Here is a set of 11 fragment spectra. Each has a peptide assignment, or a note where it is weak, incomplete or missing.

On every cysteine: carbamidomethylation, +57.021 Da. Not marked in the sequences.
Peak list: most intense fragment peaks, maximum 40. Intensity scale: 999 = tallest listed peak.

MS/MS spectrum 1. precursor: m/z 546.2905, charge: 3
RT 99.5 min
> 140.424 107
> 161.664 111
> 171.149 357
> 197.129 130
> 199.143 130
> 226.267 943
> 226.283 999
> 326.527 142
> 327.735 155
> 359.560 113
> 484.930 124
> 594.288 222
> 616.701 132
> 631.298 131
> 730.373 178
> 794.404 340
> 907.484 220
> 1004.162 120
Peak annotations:
594.288 y5
794.404 y7 +SL
907.484 y8 +L
199.143 b2 +VV
631.298 b6
730.373 b7 +V
171.149 a2
Candidates:
1) VVGYDPVLSLDAAW(+3.99)K 0.35

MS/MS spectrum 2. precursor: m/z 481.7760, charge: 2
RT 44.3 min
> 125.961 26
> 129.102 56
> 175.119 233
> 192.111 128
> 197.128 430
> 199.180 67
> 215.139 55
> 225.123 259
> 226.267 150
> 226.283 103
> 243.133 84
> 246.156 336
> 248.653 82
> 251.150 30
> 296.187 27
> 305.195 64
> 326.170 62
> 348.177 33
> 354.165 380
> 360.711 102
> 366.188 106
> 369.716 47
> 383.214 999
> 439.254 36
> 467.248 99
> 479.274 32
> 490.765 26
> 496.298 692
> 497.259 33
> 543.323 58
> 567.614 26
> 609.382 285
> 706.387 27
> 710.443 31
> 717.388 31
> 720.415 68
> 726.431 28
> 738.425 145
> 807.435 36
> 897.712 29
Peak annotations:
175.119 y1 +R
246.156 y2 +A
383.214 y3 +H
496.298 y4 +I
248.653 y4++
609.382 y5 +L
305.195 y5++
738.425 y6 +E
369.716 y6++
225.123 b2 +(-18.01)-EL
354.165 b3 +E
467.248 b4 +L
717.388 b6 +IH
366.188 y3-NH3
479.274 y4-NH3
720.415 y6-H2O
360.711 y6-H2O++
197.128 a2
326.170 a3
439.254 a4
215.139 int LE-CO
243.133 int LE
251.150 int IH
Candidates:
1) (-18.01)-ELELIHAR 0.75

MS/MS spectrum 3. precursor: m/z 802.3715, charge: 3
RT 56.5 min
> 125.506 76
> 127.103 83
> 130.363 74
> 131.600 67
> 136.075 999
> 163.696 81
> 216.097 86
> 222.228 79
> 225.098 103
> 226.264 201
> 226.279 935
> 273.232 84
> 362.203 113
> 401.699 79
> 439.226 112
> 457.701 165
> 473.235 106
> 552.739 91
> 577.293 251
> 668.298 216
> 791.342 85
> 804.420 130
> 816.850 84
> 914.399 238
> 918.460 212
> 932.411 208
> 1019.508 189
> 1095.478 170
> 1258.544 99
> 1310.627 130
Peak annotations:
362.203 y3 +QSK
577.293 y5 +SQ
804.420 y7 +NL
918.460 y8 +N
1019.508 y9 +T
1310.627 y11 +YQ
225.098 b2 +HS
439.226 b4 +IT
668.298 b6 +NN(+0.98)
932.411 b8 +YT
1095.478 b9 +Y
1258.544 b10 +Y
473.235 y4-NH3
914.399 b8-H2O
457.701 b8-H2O++
216.097 int TN
136.075 imm Y
Candidates:
1) HSITNN(+0.98)YTYYQTNNLSQQSK 0.60
2) HSITN(+0.98)NYTYYQTNNLSQQSK 0.40

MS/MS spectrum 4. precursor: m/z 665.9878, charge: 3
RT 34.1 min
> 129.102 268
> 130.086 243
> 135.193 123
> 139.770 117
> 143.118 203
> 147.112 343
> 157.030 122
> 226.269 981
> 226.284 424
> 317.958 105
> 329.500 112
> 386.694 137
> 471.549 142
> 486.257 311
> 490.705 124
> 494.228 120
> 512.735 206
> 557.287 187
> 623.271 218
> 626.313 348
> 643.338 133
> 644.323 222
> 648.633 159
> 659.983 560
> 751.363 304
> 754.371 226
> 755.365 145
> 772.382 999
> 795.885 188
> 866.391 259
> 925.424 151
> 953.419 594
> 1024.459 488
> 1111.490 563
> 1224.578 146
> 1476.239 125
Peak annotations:
147.112 y1 +K
494.228 y4 +SME
623.271 y5 +E
751.363 y6 +K
866.391 y7 +D
953.419 y8 +S
1024.459 y9 +A
512.735 y9++
1111.490 y10 +S
1224.578 y11 +L
486.257 b4
557.287 b5 +A
644.323 b6 +S
772.382 b7 +Q
386.694 b7++
925.424 b17++
129.102 y1-H2O
130.086 y1-NH3
626.313 b6-H2O
754.371 b7-H2O
659.983 precursor-H2O+++
Candidates:
1) E(+14.02)DKVASQLSASDKESMEK 0.35
2) EDK(+14.02)VASQLSASDKESMEK 0.30
3) ED(+14.02)KVASQLSASDKESMEK 0.25

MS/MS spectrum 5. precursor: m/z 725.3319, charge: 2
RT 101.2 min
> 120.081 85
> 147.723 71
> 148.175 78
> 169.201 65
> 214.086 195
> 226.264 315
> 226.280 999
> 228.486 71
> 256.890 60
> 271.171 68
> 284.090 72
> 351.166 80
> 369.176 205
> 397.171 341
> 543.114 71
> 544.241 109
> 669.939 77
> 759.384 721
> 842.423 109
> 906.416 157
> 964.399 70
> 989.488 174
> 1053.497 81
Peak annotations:
759.384 y7
906.416 y8 +M(+15.99)
1053.497 y9 +F
284.090 b3 +EN(-17.03)G
397.171 b4 +I
544.241 b5 +F
842.423 y8-CH4SO
989.488 y9-CH4SO
369.176 a4
120.081 imm F
Candidates:
1) EN(-17.03)GIFM(+15.99)PLDDATK 0.40

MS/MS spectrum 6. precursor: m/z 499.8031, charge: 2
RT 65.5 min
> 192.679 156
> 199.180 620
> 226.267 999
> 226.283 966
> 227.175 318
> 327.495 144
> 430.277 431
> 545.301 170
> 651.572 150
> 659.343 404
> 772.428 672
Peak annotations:
430.277 y4
545.301 y5 +N(+0.98)
659.343 y6 +N
772.428 y7 +L
227.175 b2 +IL
199.180 a2
Candidates:
1) ILLNN(+0.98)AALR 0.98

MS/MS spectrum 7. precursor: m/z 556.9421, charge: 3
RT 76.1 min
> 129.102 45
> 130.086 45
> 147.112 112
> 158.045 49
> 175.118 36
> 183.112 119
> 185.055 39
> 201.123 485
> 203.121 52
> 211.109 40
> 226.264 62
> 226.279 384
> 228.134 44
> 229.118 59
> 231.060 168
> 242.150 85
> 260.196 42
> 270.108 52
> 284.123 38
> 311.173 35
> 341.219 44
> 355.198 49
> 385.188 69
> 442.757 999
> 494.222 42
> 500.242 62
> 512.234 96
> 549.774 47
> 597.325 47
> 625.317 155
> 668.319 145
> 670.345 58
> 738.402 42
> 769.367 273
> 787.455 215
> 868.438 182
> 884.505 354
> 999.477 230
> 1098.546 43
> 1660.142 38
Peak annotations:
175.118 y1 +R
668.319 y7
769.367 y8 +T
385.188 y8++
868.438 y9 +V
999.477 y10 +M
500.242 y10++
1098.546 y11 +V
549.774 y11++
231.060 b2 +N(+0.98)D
670.345 b7
228.134 int VGA
242.150 int GAL
341.219 int VGAL
Candidates:
1) N(+0.98)DVGALVMVTGGHNAGR 0.85

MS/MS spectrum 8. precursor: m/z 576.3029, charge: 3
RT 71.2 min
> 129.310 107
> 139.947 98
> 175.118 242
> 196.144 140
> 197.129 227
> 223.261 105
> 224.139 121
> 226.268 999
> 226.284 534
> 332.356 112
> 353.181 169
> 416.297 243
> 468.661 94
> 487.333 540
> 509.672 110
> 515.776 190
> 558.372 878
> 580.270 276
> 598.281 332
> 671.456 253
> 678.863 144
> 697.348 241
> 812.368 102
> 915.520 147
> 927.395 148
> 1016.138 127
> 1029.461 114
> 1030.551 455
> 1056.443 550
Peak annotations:
175.118 y1 +R
416.297 y3 +LK
487.333 y4 +A
558.372 y5 +A
671.456 y6 +L
915.520 y8 +DE
1030.551 y9 +D
515.776 y9++
678.863 y13++
598.281 b6
697.348 b7 +V
812.368 b8 +D
927.395 b9 +D
1056.443 b10 +E
224.139 b2-H2O
353.181 b3-H2O
580.270 b6-H2O
Candidates:
1) QLESGT(-18.01)VDDELAALKR 0.55
2) QLES(-18.01)GTVDDELAALKR 0.30

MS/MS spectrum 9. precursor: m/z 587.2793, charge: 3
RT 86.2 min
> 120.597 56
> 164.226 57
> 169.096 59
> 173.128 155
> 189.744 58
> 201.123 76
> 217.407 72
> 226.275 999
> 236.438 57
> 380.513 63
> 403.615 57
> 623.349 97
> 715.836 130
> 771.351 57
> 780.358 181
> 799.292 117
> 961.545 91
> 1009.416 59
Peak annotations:
623.349 y5
961.545 y8 +PLQ
715.836 y12++
780.358 y13++ +E
201.123 b2 +SL
799.292 b7
1009.416 b9 +PL
771.351 y13-H2O++
173.128 a2
Candidates:
1) SLETCADPLQYATLR with a sodium ion in place of a proton (+21.982 Da); the site is not settled 0.40

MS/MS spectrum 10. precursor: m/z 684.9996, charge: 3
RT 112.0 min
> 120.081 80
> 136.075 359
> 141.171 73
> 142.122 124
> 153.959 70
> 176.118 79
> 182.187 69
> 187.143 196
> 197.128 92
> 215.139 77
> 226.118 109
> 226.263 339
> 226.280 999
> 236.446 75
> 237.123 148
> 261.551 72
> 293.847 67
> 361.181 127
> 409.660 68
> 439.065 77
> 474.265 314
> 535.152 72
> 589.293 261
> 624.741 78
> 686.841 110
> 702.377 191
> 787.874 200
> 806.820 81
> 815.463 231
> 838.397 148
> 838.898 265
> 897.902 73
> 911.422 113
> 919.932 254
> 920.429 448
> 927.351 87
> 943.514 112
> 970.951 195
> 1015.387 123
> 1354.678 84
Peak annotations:
361.181 y3 +GER
474.265 y4 +L
589.293 y5 +D
702.377 y6 +L
815.463 y7 +L
943.514 y8 +Q
787.874 y13++
838.397 y14++ +T
919.932 y15++ +Y
215.139 b2 +LT
911.422 y15-NH3++
197.128 b2-H2O
187.143 a2
226.118 int PQ
120.081 imm F
136.075 imm Y
838.898 y14++ iso1
920.429 y15++ iso1
Candidates:
1) LTYTSDYFPQLLDLGER + a sodium ion in place of a proton (+21.982 Da) (site open) 0.90

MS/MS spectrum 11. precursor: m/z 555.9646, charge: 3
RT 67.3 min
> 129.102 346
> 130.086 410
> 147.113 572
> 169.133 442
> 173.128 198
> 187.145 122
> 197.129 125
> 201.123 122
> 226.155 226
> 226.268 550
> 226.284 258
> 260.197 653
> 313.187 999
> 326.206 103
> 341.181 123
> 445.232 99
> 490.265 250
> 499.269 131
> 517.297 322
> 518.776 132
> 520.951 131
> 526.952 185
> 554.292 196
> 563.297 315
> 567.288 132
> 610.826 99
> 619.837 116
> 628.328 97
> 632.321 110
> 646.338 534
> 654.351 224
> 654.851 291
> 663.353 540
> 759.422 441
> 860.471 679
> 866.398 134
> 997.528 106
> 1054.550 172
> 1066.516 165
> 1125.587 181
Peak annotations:
147.113 y1 +K
260.197 y2 +I
517.297 y5 +AGE
646.338 y6 +E
759.422 y7 +I
860.471 y8 +T
997.528 y9 +H
499.269 y9++
1054.550 y10 +G
1125.587 y11 +A
563.297 y11++
619.837 y12++ +L
663.353 y13++ +S
526.952 y16+++ +GT(-18.01)L
341.181 b4
129.102 y1-H2O
130.086 y1-NH3
628.328 y6-H2O
490.265 y9-H2O++
518.776 y10-H2O++
554.292 y11-H2O++
654.351 y13-H2O++
445.232 b10-H2O++
313.187 a4
169.133 int T(-18.01)L-CO
173.128 int LS-CO
197.129 int T(-18.01)L
201.123 int LS
654.851 y13-H2O++ iso1
Candidates:
1) SGT(-18.01)LSLAGHTIEAGEIK 0.40
2) SGTLS(-18.01)LAGHTIEAGEIK 0.25
3) S(-18.01)GTLSLAGHTIEAGEIK 0.20

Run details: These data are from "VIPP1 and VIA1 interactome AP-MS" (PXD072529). The study's record names Synechocystis sp. PCC 6803 and Chlamydomonas reinhardtii. Conditions of this sample: extract: co-immunoprecipitation eluate, in-gel trypsin digest. The enzyme used for digestion was trypsin. Peptide fragmentation: HCD.